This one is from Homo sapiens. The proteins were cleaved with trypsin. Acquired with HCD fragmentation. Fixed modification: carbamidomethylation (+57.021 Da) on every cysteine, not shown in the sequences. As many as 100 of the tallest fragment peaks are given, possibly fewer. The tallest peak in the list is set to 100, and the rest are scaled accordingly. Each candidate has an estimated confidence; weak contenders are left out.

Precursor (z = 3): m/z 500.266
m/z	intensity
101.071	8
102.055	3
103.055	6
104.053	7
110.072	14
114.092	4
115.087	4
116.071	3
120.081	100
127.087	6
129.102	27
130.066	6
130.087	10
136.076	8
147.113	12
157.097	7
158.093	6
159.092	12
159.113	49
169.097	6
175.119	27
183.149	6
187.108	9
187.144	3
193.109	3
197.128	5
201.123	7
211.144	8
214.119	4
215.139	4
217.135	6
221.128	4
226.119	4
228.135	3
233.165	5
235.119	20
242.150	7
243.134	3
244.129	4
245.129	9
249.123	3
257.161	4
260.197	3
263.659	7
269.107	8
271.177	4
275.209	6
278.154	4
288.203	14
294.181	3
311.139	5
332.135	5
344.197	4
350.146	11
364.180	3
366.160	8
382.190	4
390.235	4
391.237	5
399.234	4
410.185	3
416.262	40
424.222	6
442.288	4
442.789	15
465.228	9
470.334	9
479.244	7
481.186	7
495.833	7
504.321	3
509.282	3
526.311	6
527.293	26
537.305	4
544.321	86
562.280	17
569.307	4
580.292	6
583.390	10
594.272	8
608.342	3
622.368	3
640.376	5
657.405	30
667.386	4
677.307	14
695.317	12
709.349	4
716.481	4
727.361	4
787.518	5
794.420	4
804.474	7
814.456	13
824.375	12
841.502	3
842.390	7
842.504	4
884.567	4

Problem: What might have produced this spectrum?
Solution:
#1 DPHMLTFLQQLR (0.99)

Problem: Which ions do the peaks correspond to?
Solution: imm. Q = 101.071; imm. M = 104.053; imm. H = 110.072; imm. F = 120.081; y1-NH3 = 158.093; y1 = 175.119; int LT-CO = 187.144; int LT-H2O = 197.128; int LT = 215.139; int TF-CO = 221.128; int PH = 235.119; int LQ = 242.150; int TF = 249.123; int HM = 269.107; y2-NH3 = 271.177; y2 = 288.203; b3-H2O = 332.135; b3 = 350.146; int PHM = 366.160; int HML = 382.190; y3-NH3 = 399.234; y3 = 416.262; int PHML = 479.244; b4 = 481.186; y4-H2O = 526.311; y4-NH3 = 527.293; y4 = 544.321; int PHMLT = 580.292; b5 = 594.272; y5-NH3 = 640.376; y5 = 657.405; b6-H2O = 677.307; b6 = 695.317; int PHMLTF = 727.361; y6 = 804.474; b7-H2O = 824.375; b7 = 842.390

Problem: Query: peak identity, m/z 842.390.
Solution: You are looking at b7 at m/z 842.390, which corresponds to the first 7 residues (DPHMLTF), charge 1+.

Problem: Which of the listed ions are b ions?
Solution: b3, b4, b5, b6 and b7.

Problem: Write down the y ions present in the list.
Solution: y1, y2, y3, y4, y5 and y6.